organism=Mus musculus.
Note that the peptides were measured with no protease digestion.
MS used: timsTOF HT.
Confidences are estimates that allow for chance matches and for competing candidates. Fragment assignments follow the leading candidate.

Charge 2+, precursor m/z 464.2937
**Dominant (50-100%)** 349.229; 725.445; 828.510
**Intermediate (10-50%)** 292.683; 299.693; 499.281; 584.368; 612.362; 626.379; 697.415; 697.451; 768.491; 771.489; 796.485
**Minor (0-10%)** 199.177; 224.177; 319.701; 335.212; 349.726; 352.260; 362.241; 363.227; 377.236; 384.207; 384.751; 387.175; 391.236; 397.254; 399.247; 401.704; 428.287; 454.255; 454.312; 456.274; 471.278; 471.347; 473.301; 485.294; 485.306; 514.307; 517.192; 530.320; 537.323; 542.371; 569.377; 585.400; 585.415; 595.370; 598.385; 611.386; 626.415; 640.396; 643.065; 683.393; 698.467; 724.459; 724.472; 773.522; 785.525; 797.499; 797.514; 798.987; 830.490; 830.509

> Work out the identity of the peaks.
{"y5": 585.415, "y6 +W": 771.489, "y7 +G": 828.510, "b4": 499.281, "b5 +L": 612.362, "b6 +I": 725.445, "b6++": 363.227, "b7 +A": 796.485, "a5": 584.368, "a6": 697.451, "a7": 768.491, "internal RLIA": 454.312, "internal WRL": 456.274}

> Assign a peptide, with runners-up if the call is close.
  VGWRLIAL | firm

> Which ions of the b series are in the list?
b4, b5, b6 and b7.

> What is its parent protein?
Mitofusin-2 (Mfn2, Q80U63), residues 629 to 636.

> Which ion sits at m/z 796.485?
The peak at m/z 796.485 comes from b7, that is, the first 7 residues (VGWRLIA), charge 1+.